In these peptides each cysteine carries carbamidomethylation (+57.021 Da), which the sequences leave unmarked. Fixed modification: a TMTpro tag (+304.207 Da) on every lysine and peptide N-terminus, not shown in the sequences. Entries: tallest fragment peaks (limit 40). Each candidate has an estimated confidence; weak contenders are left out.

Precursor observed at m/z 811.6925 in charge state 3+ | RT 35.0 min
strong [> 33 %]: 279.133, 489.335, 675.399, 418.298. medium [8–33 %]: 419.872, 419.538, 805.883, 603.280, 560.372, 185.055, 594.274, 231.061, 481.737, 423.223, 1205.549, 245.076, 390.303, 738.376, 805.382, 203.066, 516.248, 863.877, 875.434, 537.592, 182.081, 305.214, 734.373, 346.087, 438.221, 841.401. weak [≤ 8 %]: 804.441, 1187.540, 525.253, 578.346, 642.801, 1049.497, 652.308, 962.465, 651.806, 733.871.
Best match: TATCHSSSS[Phospho]PPIDAASAEPY [medium]; alternatively TATCHSSS[Phospho]SPPIDAASAEPY [very low]
From protein: Microtubule-associated protein 1B (MAP1B, P46821) | Taxon: Homo sapiens
Assignments for the leading candidate: 182.081 is y1, 279.133 is y2, 578.346 is b3, 738.376 is b4, 875.434 is b5, 438.221 is b5²⁺, 962.465 is b6, 481.737 is b6²⁺, 1049.497 is b7, 525.253 is b7²⁺, 516.248 is b7-H2O²⁺, 1205.549 is b9-H3PO4, 603.280 is b9-H3PO4²⁺, 651.806 is b10-H3PO4²⁺, 423.223 is PPID internal, 305.214 is tag ion, 652.308 is b10-H3PO4²⁺ 13C

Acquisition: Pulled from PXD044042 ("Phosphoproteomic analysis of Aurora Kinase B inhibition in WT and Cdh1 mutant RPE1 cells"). This one is from Homo sapiens. The digest was prepared with trypsin. MS instrument: Orbitrap Eclipse | fragmentation: HCD.